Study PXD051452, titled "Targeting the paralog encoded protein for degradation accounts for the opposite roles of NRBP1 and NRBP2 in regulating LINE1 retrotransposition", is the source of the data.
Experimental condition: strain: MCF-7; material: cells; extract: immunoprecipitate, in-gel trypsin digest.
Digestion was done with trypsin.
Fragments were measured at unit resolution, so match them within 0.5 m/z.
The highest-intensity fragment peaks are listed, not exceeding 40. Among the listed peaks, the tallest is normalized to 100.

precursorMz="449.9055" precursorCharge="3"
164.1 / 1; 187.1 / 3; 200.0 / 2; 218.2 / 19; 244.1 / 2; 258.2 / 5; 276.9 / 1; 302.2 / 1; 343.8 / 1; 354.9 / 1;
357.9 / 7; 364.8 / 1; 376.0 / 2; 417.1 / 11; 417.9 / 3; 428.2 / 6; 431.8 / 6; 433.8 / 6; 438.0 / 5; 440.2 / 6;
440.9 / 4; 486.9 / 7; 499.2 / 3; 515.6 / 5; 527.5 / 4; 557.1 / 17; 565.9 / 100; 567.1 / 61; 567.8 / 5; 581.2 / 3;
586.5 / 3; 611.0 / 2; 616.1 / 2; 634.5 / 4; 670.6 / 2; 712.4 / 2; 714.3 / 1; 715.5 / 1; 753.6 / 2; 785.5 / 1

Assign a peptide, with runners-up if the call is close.
(+26)-HLTHAQSTLDAK
Conf.: 85%

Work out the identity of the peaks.
218.2  y2 +AK
634.5  y6
417.1  y8^2 +AQ
515.6  b4
258.2  b4^2
586.5  b5 +A
565.9  b10^2
557.1  b10-H2O^2

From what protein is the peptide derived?
3-beta-hydroxysteroid-Delta(8),Delta(7)-isomerase (EBP, Q15125), residues 210 to 221.

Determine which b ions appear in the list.
b4, b5 and b10.